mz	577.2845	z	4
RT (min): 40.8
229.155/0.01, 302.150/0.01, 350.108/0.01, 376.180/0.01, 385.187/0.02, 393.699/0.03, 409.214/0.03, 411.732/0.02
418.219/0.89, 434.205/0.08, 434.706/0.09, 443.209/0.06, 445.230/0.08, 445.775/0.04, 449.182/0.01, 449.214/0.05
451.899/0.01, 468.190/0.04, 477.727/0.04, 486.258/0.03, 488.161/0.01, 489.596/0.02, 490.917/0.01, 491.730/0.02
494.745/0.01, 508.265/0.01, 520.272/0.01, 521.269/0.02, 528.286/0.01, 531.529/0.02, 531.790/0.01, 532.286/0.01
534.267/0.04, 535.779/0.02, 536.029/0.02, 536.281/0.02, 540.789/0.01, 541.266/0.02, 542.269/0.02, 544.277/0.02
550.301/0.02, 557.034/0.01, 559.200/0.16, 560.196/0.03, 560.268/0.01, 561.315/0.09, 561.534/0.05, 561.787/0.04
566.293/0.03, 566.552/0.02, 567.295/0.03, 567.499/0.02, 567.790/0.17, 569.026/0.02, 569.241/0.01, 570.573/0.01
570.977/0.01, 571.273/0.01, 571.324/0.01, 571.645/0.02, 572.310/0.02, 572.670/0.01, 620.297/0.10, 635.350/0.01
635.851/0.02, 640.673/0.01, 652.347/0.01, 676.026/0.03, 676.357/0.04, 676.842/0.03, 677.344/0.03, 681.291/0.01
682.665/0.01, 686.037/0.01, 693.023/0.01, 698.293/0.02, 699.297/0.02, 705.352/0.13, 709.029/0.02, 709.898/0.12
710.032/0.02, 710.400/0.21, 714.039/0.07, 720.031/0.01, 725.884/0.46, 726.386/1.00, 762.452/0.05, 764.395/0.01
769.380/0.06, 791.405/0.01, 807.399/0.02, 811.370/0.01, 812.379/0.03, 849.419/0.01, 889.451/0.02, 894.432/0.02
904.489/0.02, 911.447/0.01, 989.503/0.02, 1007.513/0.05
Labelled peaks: y8²⁺ 491.730, y9²⁺ +V 541.266, y11²⁺ +SA 620.297, y12²⁺ +I 676.842, y13²⁺ +G 705.352, y20³⁺ 682.665, b8 769.380, b8²⁺ 385.187, b9²⁺ +Q 449.214, b10²⁺ +G 477.727, b11²⁺ +I 534.267, b8-H2O²⁺ 376.180, y12²⁺+i 677.344
Peptide call: M(+15.99)LAHAASAQGISAVENIC(+57.02)GRPH 75%

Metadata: Sample from Chlamydomonas reinhardtii. The sample: run type: fraction series; strain: UTEX 90; material: whole-cell native extract; treatment: DSSO crosslinking (0.5 mM, 1 hour); extract: size exclusion chromatography fraction of native extract; fraction: SEC fraction 16. Proteins were cut into peptides with chymotrypsin. Fragmentation was carried out by CID, with Orbitrap Fusion Lumos as the instrument.